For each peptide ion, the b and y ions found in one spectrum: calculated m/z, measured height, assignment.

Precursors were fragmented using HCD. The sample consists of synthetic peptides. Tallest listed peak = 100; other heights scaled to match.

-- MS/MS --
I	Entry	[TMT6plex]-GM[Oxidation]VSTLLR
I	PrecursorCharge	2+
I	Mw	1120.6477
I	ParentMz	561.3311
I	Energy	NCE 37
m/e  I(rel)  Ion
175.119  100  y1
287.192  8  b1
401.287  8  y3
502.335  8  y4
589.367  8  y5
688.435  17  y6
721.375  17  b5
834.459  17  b6

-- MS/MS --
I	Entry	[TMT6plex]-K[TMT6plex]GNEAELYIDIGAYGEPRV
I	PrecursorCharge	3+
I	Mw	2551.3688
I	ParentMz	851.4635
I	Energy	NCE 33
m/e  I(rel)  Ion
294.218  2  b1 2+
371.240  42  y3
379.750  3  b3 2+
444.271  20  b4 2+
479.790  17  b5 2+
500.283  1  y4
544.311  93  b6 2+
557.304  9  y5
600.853  100  b7 2+
682.385  67  b8 2+
720.367  10  y6
738.927  18  b9 2+
791.405  10  y7
796.440  86  b10 2+
848.426  41  y8
852.982  9  b11 2+
881.493  13  b12 2+
887.535  2  b4
917.012  6  b13 2+
958.572  3  b5
961.510  30  y9
998.543  2  b14 2+
1027.054  1  b15 2+
1076.537  29  y10
1087.615  9  b6
1091.575  6  b16 2+
1189.621  19  y11
1200.699  9  b7
1352.684  12  y12
1363.762  3  b8
1465.769  3  y13
1591.873  2  b10
1594.811  1  y14

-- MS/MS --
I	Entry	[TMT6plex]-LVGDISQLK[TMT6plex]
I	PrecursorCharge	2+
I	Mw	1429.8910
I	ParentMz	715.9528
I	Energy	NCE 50
m/e  I(rel)  Ion
343.254  98  b1
376.276  43  y1
442.323  22  b2
489.360  17  y2
499.344  11  b3
614.371  100  b4
617.418  4  y3
704.450  7  y4
727.455  10  b5
814.487  6  b6
817.534  3  y5

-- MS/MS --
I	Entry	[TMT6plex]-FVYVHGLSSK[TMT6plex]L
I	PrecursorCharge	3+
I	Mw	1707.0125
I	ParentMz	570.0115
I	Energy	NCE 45
m/e  I(rel)  Ion
132.102  1  y1
377.239  40  b1
438.252  7  b5 2+
466.763  8  b6 2+
476.307  80  b2
485.798  1  y7 2+
489.360  9  y2
576.392  12  y3
639.370  100  b3
663.424  29  y4
738.439  53  b4
776.508  8  y5
833.529  20  y6
875.498  1  b5
932.519  1  b6
970.588  3  y7

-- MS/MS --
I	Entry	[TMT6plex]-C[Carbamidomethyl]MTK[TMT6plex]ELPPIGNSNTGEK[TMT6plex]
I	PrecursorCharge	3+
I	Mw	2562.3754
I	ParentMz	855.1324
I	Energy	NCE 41
m/e  I(rel)  Ion
376.276  38  y1
390.201  18  b1
490.277  16  b4 2+
505.318  6  y2
521.241  11  b2
554.798  100  b5 2+
562.340  20  y3
611.340  37  b6 2+
622.289  9  b3
659.867  13  b7 2+
663.387  13  y4
671.862  7  y11 2+
777.430  6  y5
864.462  9  y6
978.505  4  y7
979.547  10  b4
1035.527  13  y8
1108.589  18  b5
1148.611  3  y9
1221.674  4  b6
1245.664  5  y10
1342.716  6  y11

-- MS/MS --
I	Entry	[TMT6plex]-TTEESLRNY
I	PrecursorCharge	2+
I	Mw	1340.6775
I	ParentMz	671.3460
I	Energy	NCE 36
m/e  I(rel)  Ion
182.081  30  y1
296.124  15  y2
331.218  23  b1
432.266  15  b2
523.788  43  b7 2+
561.308  33  b3
580.809  53  b8 2+
652.341  42  y5
690.351  64  b4
777.383  100  b5
781.384  37  y6
890.467  33  b6
910.427  17  y7
1011.474  36  y8

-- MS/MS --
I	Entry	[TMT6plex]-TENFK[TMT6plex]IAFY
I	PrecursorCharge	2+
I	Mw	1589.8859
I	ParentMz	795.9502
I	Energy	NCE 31
m/e  I(rel)  Ion
182.081  1  y1
329.150  3  y2
331.218  9  b1
460.260  15  b2
539.818  45  b5 2+
574.303  9  b3
596.361  60  b6 2+
631.879  100  b7 2+
705.413  66  b8 2+
721.372  11  b4
870.529  9  y5
1017.597  7  y6
1078.630  4  b5
1131.640  10  y7
1191.714  2  b6
1260.683  8  y8

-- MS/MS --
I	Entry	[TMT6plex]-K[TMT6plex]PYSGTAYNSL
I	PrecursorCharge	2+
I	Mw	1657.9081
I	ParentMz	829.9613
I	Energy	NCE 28
m/e  I(rel)  Ion
219.134  6  y2
333.177  6  y3
496.240  3  y4
496.302  2  b5 2+
546.826  14  b6 2+
567.277  1  y5
582.345  48  b7 2+
587.428  34  b1
663.877  57  b8 2+
720.898  100  b9 2+
725.346  1  y7
764.414  64  b10 2+
847.544  4  b3
934.576  2  b4
991.598  2  b5
1072.495  10  y10
1092.645  4  b6
1163.682  9  b7
1326.746  7  b8
1440.789  1  b9

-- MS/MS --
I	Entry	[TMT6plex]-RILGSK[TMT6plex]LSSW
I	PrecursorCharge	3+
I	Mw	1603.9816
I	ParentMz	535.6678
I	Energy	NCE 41
m/e  I(rel)  Ion
193.639  35  b1 2+
205.097  100  y1
250.181  5  b2 2+
292.129  60  y2
335.234  5  b4 2+
378.750  9  b5 2+
386.271  30  b1
499.355  9  b2
557.379  59  b6 2+
612.439  10  b3
613.921  20  b7 2+
657.437  22  b8 2+
669.461  12  b4
700.953  5  b9 2+
756.493  49  b5
849.503  6  y5
936.535  6  y6
993.557  13  y7
1106.641  8  y8
1219.725  6  y9